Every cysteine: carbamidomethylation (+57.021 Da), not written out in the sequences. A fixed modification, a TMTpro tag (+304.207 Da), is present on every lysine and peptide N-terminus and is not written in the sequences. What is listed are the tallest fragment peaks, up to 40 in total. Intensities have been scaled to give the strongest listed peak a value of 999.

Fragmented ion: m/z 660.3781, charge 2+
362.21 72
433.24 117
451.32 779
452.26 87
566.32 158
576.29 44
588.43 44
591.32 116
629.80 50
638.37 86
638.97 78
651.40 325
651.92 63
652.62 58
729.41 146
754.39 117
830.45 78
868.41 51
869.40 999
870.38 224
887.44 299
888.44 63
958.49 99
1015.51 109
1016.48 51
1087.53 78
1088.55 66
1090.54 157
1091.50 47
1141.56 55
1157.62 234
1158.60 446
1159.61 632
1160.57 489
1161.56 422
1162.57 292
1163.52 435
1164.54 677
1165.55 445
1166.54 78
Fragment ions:
451.32: y1 +K
566.32: y2 +D
729.41: y3 +Y
830.45: y4 +T
887.44: y5 +G
958.49: y6 +A
362.21: b1 +G
433.24: b2 +A
591.32: b4 +GT
754.39: b5 +Y
869.40: b6 +D
651.40: precursor-H2O^2
452.26: y1 M+1
888.44: y5 M+1
Candidate sequences: {"GAGTYDK": "near certain"}
Theoretical neutral mass: 1318.7378 Da | Matched intensity: 39% | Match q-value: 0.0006 | Protein: Tubulin polymerization promoting protein family member 2 (TPPP2, F7GL65) | Location: 161-167 | Species: Macaca mulatta | Precursor neutral mass: 1318.742 Da | Residues the ladder does not order: none

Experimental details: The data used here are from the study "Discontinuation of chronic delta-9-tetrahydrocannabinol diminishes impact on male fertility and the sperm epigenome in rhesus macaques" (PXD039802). Taxonomy: Macaca mulatta. Conditions of this sample: run type: fraction series; material: seminal fluid; mixed conditions: pre-THC, moderate THC, heavy THC and post-discontinuation samples plus pooled reference. The enzyme used for digestion was trypsin. Instrument used: Orbitrap Fusion. MS2 resolution: low (0.5 m/z tolerance).